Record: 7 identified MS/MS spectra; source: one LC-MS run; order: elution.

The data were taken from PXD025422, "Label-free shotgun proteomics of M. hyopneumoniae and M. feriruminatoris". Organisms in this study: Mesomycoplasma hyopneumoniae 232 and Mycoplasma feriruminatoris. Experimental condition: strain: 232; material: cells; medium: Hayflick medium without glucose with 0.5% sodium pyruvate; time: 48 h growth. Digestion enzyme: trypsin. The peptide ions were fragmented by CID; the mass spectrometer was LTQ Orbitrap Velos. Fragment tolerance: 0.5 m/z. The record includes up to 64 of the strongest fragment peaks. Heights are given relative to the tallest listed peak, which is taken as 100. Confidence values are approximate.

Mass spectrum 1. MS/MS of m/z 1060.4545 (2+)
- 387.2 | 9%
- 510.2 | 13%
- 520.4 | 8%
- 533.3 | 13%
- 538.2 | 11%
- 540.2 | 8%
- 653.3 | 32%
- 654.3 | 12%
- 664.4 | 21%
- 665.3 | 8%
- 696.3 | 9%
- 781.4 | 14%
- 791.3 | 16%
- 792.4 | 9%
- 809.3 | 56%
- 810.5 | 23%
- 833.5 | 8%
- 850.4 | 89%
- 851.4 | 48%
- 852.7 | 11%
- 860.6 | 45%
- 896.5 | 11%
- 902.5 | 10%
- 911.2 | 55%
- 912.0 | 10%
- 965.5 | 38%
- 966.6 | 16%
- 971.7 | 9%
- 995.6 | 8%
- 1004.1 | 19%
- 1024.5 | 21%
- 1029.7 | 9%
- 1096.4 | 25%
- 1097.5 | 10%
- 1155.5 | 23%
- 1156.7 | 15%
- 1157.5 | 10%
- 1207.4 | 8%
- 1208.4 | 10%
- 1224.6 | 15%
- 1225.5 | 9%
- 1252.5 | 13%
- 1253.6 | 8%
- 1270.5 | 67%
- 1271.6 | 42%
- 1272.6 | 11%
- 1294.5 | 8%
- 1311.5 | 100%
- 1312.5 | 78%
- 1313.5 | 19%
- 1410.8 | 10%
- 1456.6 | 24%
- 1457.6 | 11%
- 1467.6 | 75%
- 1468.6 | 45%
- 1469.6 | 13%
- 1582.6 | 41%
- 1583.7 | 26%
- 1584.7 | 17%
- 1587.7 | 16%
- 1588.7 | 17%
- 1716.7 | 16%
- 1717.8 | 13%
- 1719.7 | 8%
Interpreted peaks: 533.3 y_4+, 664.4 y_5+ +M, 850.4 y_6+ +W, 965.5 y_7+ +D, 1096.4 y_8+ +M, 1224.6 y_9+ +Q, 1311.5 y_10+ +S, 1467.6 y_12+ +GV, 1582.6 y_13+ +D, 1719.7 y_14+ +H, 860.6 y_14++, 911.2 y_15++ +T, 1004.1 y_17++ +GE, 538.2 b_5+, 653.3 b_6+ +D, 809.3 b_8+ +GV, 896.5 b_9+ +S, 1024.5 b_10+ +Q, 1155.5 b_11+ +M, 1270.5 b_12+ +D, 1456.6 b_13+ +W, 1587.7 b_14+ +M, 1716.7 b_15+ +E, 387.2 y_3-NH3+, 833.5 y_6-NH3+, 1207.4 y_9-NH3+, 1294.5 y_10-NH3+, 520.4 b_5-H2O+, 791.3 b_8-H2O+, 1252.5 b_12-H2O+, 510.2 a_5+, 781.4 a_8+, 654.3 b_6+ iso1, 665.3 y_5+ iso1, 792.4 b_8-H2O+ iso1, 810.5 b_8+ iso1, 851.4 y_6+ iso1, 966.6 y_7+ iso1, 1097.5 y_8+ iso1, 1156.7 b_11+ iso1, 1225.5 y_9+ iso1, 1271.6 b_12+ iso1, 1312.5 y_10+ iso1, 1457.6 b_13+ iso1, 1468.6 y_12+ iso1, 1583.7 y_13+ iso1, 1588.7 b_14+ iso1, 1717.8 b_15+ iso1
Leading candidate: IGETHDGVSQMDWMEQEK
Confidence: very high

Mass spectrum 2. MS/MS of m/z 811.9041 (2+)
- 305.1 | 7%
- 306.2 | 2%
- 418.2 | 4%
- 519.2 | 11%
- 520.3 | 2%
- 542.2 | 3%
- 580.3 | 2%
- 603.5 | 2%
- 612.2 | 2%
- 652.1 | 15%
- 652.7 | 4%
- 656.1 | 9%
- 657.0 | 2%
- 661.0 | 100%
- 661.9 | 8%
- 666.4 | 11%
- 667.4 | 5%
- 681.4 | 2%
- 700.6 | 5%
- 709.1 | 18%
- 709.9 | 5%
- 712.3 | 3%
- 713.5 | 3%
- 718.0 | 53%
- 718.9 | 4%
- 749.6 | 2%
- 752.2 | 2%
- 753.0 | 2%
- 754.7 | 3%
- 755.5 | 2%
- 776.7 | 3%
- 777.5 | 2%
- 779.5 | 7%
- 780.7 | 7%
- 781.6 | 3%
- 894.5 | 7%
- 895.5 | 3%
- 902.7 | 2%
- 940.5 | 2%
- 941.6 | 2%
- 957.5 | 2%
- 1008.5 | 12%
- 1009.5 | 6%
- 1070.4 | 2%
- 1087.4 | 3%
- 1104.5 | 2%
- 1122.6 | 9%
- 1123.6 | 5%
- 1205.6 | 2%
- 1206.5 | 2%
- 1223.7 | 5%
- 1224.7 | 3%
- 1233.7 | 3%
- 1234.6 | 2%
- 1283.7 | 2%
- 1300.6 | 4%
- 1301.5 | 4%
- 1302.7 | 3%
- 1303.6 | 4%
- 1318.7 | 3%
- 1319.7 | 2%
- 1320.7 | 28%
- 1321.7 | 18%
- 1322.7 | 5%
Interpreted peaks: 305.1 y_3+ +SAK, 418.2 y_4+ +I, 519.2 y_5+ +T, 666.4 y_6+ +F, 779.5 y_7+ +L, 894.5 y_8+ +D, 1008.5 y_9+ +N, 1122.6 y_10+ +N, 1223.7 y_11+ +T, 1320.7 y_12+ +P, 661.0 y_12++, 718.0 y_13++ +N, 957.5 b_9+, 1318.7 b_12+ +FTI, 1303.6 y_12-NH3+, 652.1 y_12-H2O++, 709.1 y_13-H2O++, 712.3 b_7-NH3+, 1087.4 b_10-NH3+, 1300.6 b_12-H2O+, 1301.5 b_12-NH3+, 520.3 y_5+ iso1, 667.4 y_6+ iso1, 895.5 y_8+ iso1, 1009.5 y_9+ iso1, 1123.6 y_10+ iso1, 1224.7 y_11+ iso1, 1319.7 b_12+ iso1, 1321.7 y_12+ iso1
Leading candidate: TSNPTNNDLFTISAK
Confidence: very high

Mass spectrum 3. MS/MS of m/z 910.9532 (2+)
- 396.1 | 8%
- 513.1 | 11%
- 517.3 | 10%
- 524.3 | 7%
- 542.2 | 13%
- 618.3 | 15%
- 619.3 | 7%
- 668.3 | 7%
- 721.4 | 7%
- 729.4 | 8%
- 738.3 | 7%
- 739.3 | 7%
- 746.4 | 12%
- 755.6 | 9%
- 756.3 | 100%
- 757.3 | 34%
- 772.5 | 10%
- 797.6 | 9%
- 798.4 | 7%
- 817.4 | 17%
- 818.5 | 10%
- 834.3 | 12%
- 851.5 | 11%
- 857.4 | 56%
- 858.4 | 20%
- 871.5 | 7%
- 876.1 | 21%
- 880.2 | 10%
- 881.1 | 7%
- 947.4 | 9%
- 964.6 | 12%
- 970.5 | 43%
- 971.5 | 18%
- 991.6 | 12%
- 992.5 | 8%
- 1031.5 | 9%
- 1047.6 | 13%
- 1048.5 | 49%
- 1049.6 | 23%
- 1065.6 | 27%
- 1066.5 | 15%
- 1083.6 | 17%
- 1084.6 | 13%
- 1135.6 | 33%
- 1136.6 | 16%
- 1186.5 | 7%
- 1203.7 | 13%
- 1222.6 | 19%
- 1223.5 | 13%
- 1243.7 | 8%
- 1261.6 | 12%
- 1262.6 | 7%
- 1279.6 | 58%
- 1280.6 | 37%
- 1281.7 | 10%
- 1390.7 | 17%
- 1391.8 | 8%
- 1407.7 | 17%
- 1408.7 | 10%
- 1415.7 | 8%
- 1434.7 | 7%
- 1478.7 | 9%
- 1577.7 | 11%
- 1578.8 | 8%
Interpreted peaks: 756.3 y_6+, 857.4 y_7+ +T, 970.5 y_8+ +L, 1083.6 y_9+ +I, 542.2 y_9++, 851.5 b_7+, 964.6 b_8+ +L, 1065.6 b_9+ +T, 1577.7 b_13+, 739.3 y_6-NH3+, 721.4 b_6-NH3+, 834.3 b_7-NH3+, 947.4 b_8-NH3+, 1047.6 b_9-H2O+, 1048.5 b_9-NH3+, 1434.7 a_12+, 757.3 y_6+ iso1, 858.4 y_7+ iso1, 971.5 y_8+ iso1, 1049.6 b_9-NH3+ iso1, 1066.5 b_9+ iso1, 1084.6 y_9+ iso1, 1578.8 b_13+ iso1
Leading candidate: GFYQNQILTPWNDPK
Confidence: high

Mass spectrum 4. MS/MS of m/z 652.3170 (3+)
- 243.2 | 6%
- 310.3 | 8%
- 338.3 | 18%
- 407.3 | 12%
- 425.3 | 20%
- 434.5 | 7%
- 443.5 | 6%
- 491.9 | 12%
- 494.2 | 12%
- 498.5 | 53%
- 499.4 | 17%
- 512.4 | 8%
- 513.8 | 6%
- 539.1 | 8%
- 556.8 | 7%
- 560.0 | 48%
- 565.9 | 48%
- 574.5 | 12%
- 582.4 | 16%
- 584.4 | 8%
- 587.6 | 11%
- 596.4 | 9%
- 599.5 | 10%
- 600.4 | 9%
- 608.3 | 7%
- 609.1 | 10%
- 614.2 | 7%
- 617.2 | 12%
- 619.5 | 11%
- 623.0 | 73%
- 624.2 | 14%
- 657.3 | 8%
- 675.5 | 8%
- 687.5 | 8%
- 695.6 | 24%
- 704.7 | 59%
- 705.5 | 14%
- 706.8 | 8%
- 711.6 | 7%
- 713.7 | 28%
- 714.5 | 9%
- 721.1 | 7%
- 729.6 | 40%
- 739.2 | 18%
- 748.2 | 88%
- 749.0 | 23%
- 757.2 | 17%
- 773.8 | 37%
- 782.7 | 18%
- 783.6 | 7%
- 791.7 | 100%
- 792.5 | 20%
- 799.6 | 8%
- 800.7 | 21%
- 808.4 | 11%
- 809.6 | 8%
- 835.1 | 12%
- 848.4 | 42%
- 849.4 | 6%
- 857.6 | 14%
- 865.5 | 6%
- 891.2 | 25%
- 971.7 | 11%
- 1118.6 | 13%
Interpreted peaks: 498.5 y_4+, 599.5 y_5+ +T, 574.5 y_10++, 757.2 y_13++ +SYD, 800.7 y_14++ +S, 243.2 b_2+ +EL, 808.4 b_7+, 729.6 b_13++, 891.2 b_16++ +PII, 582.4 y_5-NH3+, 491.9 y_9-H2O++, 425.3 b_4-H2O+, 713.7 y_12++ or y_6+, 499.4 y_4+ iso1
Leading candidate: ELLSSYDFDGDNTPIIR
Confidence: high

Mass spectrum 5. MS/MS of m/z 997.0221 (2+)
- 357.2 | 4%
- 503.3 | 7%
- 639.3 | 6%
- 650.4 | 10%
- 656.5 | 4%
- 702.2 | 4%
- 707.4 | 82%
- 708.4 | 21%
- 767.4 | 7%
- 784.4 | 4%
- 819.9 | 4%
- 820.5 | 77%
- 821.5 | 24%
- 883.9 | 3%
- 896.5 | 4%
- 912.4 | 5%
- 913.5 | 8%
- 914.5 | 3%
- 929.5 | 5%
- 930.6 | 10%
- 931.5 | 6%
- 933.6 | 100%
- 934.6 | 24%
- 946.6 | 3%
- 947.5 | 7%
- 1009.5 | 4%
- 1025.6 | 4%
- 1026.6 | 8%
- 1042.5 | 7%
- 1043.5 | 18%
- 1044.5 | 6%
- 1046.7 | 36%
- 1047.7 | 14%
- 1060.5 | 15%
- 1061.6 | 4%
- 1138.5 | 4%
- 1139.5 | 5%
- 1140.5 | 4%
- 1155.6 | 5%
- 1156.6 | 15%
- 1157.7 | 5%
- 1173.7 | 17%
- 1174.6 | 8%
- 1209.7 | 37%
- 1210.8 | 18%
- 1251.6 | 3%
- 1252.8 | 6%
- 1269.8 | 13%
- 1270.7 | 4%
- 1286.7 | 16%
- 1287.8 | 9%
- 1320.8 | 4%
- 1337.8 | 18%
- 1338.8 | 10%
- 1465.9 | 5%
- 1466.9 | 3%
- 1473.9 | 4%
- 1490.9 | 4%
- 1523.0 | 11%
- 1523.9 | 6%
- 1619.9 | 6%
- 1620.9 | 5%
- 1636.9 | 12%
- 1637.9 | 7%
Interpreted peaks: 503.3 y_4+, 650.4 y_5+ +F, 707.4 y_6+ +G, 820.5 y_7+ +L, 933.6 y_8+ +I, 1046.7 y_9+ +I, 1209.7 y_10+ +Y, 1337.8 y_11+ +Q, 1465.9 y_12+ +Q, 1523.0 y_13+ +G, 1636.9 y_14+ +N, 357.2 b_3+ +NLE, 656.5 b_6+ +NGQ, 784.4 b_7+ +Q, 947.5 b_8+ +Y, 1060.5 b_9+ +I, 1173.7 b_10+ +I, 1286.7 b_11+ +L, 1490.9 b_13+ +GF, 1320.8 y_11-NH3+, 639.3 b_6-NH3+, 767.4 b_7-NH3+, 929.5 b_8-H2O+, 1042.5 b_9-H2O+, 1043.5 b_9-NH3+, 1155.6 b_10-H2O+, 1156.6 b_10-NH3+, 1269.8 b_11-NH3+, 1473.9 b_13-NH3+, 708.4 y_6+ iso1, 821.5 y_7+ iso1, 934.6 y_8+ iso1, 1044.5 b_9-NH3+ iso1, 1047.7 y_9+ iso1, 1061.6 b_9+ iso1, 1157.7 b_10-NH3+ iso1, 1174.6 b_10+ iso1, 1210.8 y_10+ iso1, 1270.7 b_11-NH3+ iso1, 1287.8 b_11+ iso1, 1338.8 y_11+ iso1, 1466.9 y_12+ iso1, 1523.9 y_13+ iso1, 1637.9 y_14+ iso1
Leading candidate: NLENGQQYIILGFEQVK
Confidence: very high

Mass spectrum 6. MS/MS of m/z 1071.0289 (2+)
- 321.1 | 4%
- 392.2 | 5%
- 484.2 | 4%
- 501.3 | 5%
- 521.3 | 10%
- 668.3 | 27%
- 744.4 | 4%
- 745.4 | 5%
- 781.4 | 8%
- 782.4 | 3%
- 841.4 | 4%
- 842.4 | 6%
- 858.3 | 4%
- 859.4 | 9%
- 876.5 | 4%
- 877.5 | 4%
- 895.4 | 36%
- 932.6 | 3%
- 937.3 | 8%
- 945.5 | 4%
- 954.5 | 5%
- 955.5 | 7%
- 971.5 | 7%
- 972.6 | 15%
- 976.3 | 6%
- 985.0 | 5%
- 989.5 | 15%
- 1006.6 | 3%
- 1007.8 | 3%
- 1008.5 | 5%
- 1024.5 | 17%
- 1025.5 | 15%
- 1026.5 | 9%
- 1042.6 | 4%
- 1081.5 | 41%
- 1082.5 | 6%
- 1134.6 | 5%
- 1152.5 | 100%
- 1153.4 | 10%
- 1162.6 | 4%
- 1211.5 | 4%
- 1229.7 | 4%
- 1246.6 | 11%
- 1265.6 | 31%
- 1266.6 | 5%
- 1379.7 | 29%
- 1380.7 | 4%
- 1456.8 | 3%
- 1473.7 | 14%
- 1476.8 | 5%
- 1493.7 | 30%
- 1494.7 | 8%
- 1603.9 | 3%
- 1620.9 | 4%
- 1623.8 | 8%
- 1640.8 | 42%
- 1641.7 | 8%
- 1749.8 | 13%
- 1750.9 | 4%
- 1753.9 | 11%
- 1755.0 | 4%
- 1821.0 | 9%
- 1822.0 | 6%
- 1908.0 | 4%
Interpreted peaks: 321.1 y_3+ +SSK, 392.2 y_4+ +A, 521.3 y_5+ +E, 668.3 y_6+ +F, 781.4 y_7+ +I, 895.4 y_8+ +N, 1024.5 y_9+ +E, 1081.5 y_10+ +G, 1152.5 y_11+ +A, 1265.6 y_12+ +L, 1379.7 y_13+ +N, 1493.7 y_14+ +N, 1640.8 y_15+ +F, 1753.9 y_16+ +I, 985.0 y_18++ +SQ, 501.3 b_5+, 876.5 b_8+ +FNN, 989.5 b_9+ +L, 1246.6 b_12+ +AGE, 1473.7 b_14+ +NI, 1620.9 b_15+ +F, 1749.8 b_16+ +E, 1821.0 b_17+ +A, 1908.0 b_18+ +S, 1006.6 y_9-H2O+, 1134.6 y_11-H2O+, 1476.8 y_14-NH3+, 1623.8 y_15-NH3+, 932.6 y_17-H2O++, 484.2 b_5-NH3+, 744.4 b_7-H2O+, 745.4 b_7-NH3+, 858.3 b_8-H2O+, 859.4 b_8-NH3+, 971.5 b_9-H2O+, 972.6 b_9-NH3+, 1042.6 b_10-H2O+, 1229.7 b_12-NH3+, 1456.8 b_14-NH3+, 1603.9 b_15-NH3+, 782.4 y_7+ iso1, 1082.5 y_10+ iso1, 1153.4 y_11+ iso1, 1266.6 y_12+ iso1, 1380.7 y_13+ iso1, 1494.7 y_14+ iso1, 1641.7 y_15+ iso1, 1750.9 b_16+ iso1, 1755.0 y_16+ iso1, 1822.0 b_17+ iso1
Leading candidate: TASQIFNNLAGENIFEASSK
Confidence: very high

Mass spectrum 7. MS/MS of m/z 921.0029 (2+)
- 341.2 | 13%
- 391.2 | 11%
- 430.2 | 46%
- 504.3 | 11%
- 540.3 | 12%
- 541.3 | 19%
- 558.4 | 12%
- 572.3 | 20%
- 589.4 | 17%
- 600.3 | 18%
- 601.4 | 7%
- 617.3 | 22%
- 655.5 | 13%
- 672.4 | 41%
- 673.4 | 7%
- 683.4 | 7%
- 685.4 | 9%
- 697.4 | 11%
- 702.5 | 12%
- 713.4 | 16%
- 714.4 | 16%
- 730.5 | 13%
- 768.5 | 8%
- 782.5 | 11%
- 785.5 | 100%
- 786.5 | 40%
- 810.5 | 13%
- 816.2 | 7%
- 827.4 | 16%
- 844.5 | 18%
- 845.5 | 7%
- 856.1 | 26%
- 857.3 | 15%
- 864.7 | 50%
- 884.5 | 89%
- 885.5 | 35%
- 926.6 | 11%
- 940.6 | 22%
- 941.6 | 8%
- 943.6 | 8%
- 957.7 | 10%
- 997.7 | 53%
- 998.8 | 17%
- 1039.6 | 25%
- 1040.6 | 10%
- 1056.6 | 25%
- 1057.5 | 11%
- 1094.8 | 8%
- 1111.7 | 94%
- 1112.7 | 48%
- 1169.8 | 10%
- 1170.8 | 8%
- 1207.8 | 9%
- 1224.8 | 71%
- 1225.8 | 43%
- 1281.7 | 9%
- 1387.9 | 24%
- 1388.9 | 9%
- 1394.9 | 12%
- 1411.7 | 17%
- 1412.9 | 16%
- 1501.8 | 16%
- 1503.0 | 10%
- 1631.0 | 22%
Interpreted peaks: 430.2 y_3+ +PWK, 558.4 y_4+ +Q, 672.4 y_5+ +N, 785.5 y_6+ +L, 884.5 y_7+ +V, 997.7 y_8+ +L, 1111.7 y_9+ +N, 1224.8 y_10+ +L, 1387.9 y_11+ +Y, 1501.8 y_12+ +N, 1631.0 y_13+ +E, 816.2 y_13++, 864.7 y_14++ +P, 617.3 b_5+, 730.5 b_6+ +L, 844.5 b_7+ +N, 957.7 b_8+ +L, 1056.6 b_9+ +V, 1169.8 b_10+ +L, 1411.7 b_12+ +NQ, 540.3 y_4-H2O+, 541.3 y_4-NH3+, 768.5 y_6-NH3+, 600.3 b_5-NH3+, 713.4 b_6-NH3+, 827.4 b_7-NH3+, 940.6 b_8-NH3+, 1039.6 b_9-NH3+, 702.5 a_6+, 601.4 b_5-NH3+ iso1, 673.4 y_5+ iso1, 786.5 y_6+ iso1, 845.5 b_7+ iso1, 885.5 y_7+ iso1, 941.6 b_8-NH3+ iso1, 998.8 y_8+ iso1, 1040.6 b_9-NH3+ iso1, 1057.5 b_9+ iso1, 1112.7 y_9+ iso1, 1170.8 b_10+ iso1, 1225.8 y_10+ iso1, 1388.9 y_11+ iso1, 1412.9 b_12+ iso1, 1503.0 y_12+ iso1
Leading candidate: LPENYLNLVLNQPWK
Confidence: very high